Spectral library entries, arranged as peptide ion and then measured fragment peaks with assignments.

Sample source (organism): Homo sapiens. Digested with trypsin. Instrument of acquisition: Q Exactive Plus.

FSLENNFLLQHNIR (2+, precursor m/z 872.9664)
202.082,211 205.097,158 207.112,77[a2] 235.107,52[b2] 235.144,76
243.134,48 247.145,47 252.109,109 253.093,75 262.141,54
271.104,169 276.134,261 326.145,124 330.182,58[b3-H2O] 333.166,52
351.176,40 395.208,44 423.203,58 425.215,173 434.167,102
448.240,99 539.308,223[y4] 554.293,124 571.321,1000 586.359,79
667.372,198[y5] 700.332,59 780.454,223[y6] 835.378,83[b7-NH3] 851.436,50
852.398,227[b7] 863.446,42 868.472,731 876.511,146[y7-NH3] 893.540,227[y7]
1015.515,105 1028.496,44 1040.616,134[y8] 1268.685,170[y10] 1502.697,43
Certainty: 99%

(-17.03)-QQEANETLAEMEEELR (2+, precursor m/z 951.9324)
233.165,353 237.135,344 240.097,511[b2] 260.106,603 262.152,338
352.164,688 369.140,284[b3] 379.207,350 470.223,300 478.284,361
606.276,265 606.341,531 683.260,539[b6] 721.306,594 733.359,759
784.351,482 806.371,419[y6] 837.360,290 844.432,302 868.380,686
897.411,632 935.414,437[y7] 939.412,666 957.505,404 965.494,474
1006.442,632[y8] 1092.604,271 1099.443,839 1119.529,482[y9] 1170.481,759
1220.587,539[y10] 1229.662,346 1266.590,607 1312.640,381 1317.559,592
1321.623,1000 1349.625,313[y11] 1365.657,279 1534.699,284[y13] 1663.749,511[y14]
Certainty: 99%